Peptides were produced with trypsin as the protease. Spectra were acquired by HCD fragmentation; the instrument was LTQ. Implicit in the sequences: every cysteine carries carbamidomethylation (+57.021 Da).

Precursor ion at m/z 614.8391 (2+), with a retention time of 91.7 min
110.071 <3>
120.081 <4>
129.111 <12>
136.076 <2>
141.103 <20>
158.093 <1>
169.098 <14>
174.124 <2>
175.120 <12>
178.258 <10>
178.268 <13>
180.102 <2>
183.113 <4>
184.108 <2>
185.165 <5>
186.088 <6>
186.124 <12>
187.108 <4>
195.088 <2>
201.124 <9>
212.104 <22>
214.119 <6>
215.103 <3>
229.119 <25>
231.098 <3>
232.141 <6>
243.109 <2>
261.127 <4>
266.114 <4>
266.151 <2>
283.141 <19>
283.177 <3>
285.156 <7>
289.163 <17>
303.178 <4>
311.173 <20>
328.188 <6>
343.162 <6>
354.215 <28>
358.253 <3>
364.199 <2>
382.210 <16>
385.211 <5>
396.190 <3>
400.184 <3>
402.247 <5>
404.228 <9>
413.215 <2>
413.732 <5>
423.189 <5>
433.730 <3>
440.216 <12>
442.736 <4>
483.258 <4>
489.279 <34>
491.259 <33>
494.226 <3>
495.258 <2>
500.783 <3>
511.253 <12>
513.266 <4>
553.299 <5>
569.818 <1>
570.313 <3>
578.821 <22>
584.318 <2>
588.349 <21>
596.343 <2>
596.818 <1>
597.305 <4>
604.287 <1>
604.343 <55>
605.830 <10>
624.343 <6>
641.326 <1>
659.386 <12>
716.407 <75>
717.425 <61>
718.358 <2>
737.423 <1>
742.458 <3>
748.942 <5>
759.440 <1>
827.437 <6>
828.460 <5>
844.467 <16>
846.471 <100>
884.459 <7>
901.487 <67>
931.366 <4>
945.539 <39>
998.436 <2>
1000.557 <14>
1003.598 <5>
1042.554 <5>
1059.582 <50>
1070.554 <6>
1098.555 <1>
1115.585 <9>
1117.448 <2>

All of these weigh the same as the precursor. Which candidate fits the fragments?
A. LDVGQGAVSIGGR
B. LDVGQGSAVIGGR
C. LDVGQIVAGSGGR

Candidate A. In terms of matched b and y ions, the counts are 19 for A, 16 for B and 13 for C.

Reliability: 99%
Assignments: y8 at 716.407; y10 at 901.487; y5 at 489.279; b2 at 229.119; y6 at 588.349; y3 at 289.163; y9 at 844.467; y11 at 1000.557; y1 at 175.120; y7 at 659.386; parent-18^2 at 605.830; y12 at 1115.585; a2 at 201.124; y10-17 at 884.459; internal-VGQ at 285.156; b3 at 328.188; y2 at 232.141; b9 at 827.437; y9-18^2 at 413.732; y4 at 402.247; b4 at 385.211; y10-17^2 at 442.736; b5 at 513.266; y11^2 at 500.783; internal-DVGQ at 400.184; b5-18 at 495.258; internal-GQG at 243.109; b7 at 641.326; y1-17 at 158.093; y12-17 at 1098.555
Further peaks fit a co-eluting peptide: APNVEILSTAGR, 2+, precursor 614.34. Ions: b2 at 169.098; b3 at 283.141; y3 at 303.178; b4 at 382.210; y4 at 404.228; y5 at 491.259; b5 at 511.253; y6 at 604.343; y7 at 717.425; b7 at 737.423; y8 at 846.471; y9 at 945.539; y10 at 1059.582